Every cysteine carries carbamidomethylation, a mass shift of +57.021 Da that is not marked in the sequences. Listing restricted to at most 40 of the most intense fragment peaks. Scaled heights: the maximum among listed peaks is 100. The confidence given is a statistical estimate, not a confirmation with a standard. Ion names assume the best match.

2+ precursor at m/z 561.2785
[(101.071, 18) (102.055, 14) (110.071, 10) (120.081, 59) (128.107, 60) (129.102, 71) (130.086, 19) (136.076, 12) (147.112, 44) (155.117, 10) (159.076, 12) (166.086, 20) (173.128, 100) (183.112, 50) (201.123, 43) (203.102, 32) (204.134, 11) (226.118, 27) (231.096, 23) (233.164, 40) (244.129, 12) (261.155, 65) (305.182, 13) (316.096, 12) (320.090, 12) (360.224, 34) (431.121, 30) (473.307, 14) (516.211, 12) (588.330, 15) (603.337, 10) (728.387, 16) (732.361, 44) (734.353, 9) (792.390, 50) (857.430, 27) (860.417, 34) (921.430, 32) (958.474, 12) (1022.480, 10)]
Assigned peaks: y1 +K (147.112), y2 +N (261.155), y3 +V (360.224), y4 +I (473.307), y5 +D (588.330), y7 +GM[+15.9949] (792.390), y8 +E (921.430), y9 +T (1022.480), b2 +VT (201.123), y1-H2O (129.102), y1-NH3 (130.086), y2-NH3 (244.129), y7-CH4SO (728.387), y8-CH4SO (857.430), b2-H2O (183.112), b5-H2O (516.211), a2 (173.128), TE-CO internal (203.102), TE internal (231.096), GM[+15.9949]D internal (320.090), imm E (102.055)
Top candidate: VTEGM[+15.9949]DIVNK
Conf.: secure
Runners-up: none
Precursor error: -0.9 ppm; Bonds covered: 8 of 9; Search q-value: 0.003; Order not shown by the fragments: G4-M5

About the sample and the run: Proteins were subjected to digestion with trypsin. The spectra were recorded on Q Exactive. Processing: isotope clusters collapsed and converted to charge 1; other peaks left as measured.